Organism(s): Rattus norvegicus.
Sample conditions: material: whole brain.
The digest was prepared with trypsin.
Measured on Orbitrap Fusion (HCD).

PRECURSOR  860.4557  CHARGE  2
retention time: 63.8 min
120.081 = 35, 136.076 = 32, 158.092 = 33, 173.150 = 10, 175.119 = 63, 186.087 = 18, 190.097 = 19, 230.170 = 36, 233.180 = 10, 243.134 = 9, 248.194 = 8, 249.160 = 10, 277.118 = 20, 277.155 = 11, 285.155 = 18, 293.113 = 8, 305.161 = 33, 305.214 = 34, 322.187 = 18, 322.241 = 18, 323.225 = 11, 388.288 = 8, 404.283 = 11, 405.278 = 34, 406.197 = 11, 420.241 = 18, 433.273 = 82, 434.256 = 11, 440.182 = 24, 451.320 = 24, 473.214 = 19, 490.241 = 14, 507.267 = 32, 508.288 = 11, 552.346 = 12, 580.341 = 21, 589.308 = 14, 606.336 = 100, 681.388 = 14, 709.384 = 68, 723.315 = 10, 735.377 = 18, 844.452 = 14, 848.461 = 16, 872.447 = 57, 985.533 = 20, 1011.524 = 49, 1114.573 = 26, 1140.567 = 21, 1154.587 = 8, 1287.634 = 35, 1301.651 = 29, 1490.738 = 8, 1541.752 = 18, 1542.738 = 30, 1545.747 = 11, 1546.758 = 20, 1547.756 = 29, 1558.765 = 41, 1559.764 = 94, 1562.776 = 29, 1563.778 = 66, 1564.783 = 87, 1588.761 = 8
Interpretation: (+304.21)-QFEYIEVGQFR [very high]
Mods: a TMTpro tag on the N-terminus | Theoretical neutral mass: 1718.8953 Da | Error: +0.9 ppm | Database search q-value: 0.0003 | Protein's organism: Rattus norvegicus | Precursor neutral mass: 1718.897 Da | Residues the ladder does not order: G8-Q9
Assigned peaks:
120.081 = 35 immonium F, 136.076 = 32 immonium Y, 158.092 = 33 y1-NH3, 173.150 = 10 ?, 175.119 = 63 y1, 186.087 = 18 int GQ, 190.097 = 19 ?, 230.170 = 36 ?, 233.180 = 10 ?, 243.134 = 9 int IE, 248.194 = 8 ?, 249.160 = 10 int YI-CO, 277.118 = 20 int FE, 277.155 = 11 int YI, 285.155 = 18 int VGQ, 293.113 = 8 int EY, 305.161 = 33 y2-NH3, 305.214 = 34 cleaved tag, 322.187 = 18 y2, 322.241 = 18 ?, 323.225 = 11 ?, 388.288 = 8 ?, 404.283 = 11 ?, 405.278 = 34 a1, 406.197 = 11 int EYI, 420.241 = 18 ?, 433.273 = 82 b1, 434.256 = 11 ?, 440.182 = 24 int FEY, 451.320 = 24 ?, 473.214 = 19 ?, 490.241 = 14 y4-NH3, 507.267 = 32 y4, 508.288 = 11 ?, 552.346 = 12 a2, 580.341 = 21 b2, 589.308 = 14 y5-NH3, 606.336 = 100 y5, 681.388 = 14 a3, 709.384 = 68 b3, 723.315 = 10 ?, 735.377 = 18 y6, 844.452 = 14 a4, 848.461 = 16 y7, 872.447 = 57 b4, 985.533 = 20 b5, 1011.524 = 49 y8, 1114.573 = 26 b6, 1140.567 = 21 y9, 1154.587 = 8 ?, 1287.634 = 35 y10, 1301.651 = 29 ?, 1490.738 = 8 ?, 1541.752 = 18 ?, 1542.738 = 30 ?, 1545.747 = 11 ?, 1546.758 = 20 ?, 1547.756 = 29 ?, 1558.765 = 41 ?, 1559.764 = 94 ?, 1562.776 = 29 ?, 1563.778 = 66 ?, 1564.783 = 87 ?, 1588.761 = 8 ?